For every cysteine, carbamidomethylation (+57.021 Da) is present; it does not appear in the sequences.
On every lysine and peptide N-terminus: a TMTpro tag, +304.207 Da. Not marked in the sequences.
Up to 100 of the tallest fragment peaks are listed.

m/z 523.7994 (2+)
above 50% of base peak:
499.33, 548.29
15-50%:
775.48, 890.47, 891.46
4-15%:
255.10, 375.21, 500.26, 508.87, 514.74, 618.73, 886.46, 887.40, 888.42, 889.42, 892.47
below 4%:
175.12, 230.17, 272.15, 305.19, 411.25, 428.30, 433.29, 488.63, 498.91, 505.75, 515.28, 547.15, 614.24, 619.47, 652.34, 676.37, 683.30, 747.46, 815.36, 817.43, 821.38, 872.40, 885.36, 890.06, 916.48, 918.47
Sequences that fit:
#1 QDAGVPR, almost certain
PTMs: only the fixed ones
Theoretical neutral mass: 1045.5841 Da
Explained intensity: 65%
Cleavages seen: 5 of 6
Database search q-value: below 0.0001
Observed mass: 1045.584 Da
Residues whose order the peaks leave open: A3-G4
Labelled peaks: 175.12 [y(1)], 272.15 [y(2)], 499.33 [y(5)], 614.24 [y(6)], 433.29 [b(1)], 548.29 [b(2)], 676.37 [b(4)], 775.48 [b(5)], 255.10 [y(2)-NH3], 514.74 [p-H2O++], 500.26 [y(5) 13C]

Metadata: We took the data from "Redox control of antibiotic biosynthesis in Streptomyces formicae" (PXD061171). The origin of the sample is Streptomyces formicae. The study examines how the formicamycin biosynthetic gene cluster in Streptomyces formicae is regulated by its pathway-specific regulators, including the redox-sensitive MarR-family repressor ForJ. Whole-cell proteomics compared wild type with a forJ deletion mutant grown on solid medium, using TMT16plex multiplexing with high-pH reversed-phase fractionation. The sample: material: whole-cell biomass; medium: SFM agar; time: 5 days growth. The sample was digested using trypsin. Instrument and fragmentation method: Orbitrap Eclipse, CID. Low-resolution MS/MS; allow 0.5 m/z on fragment masses.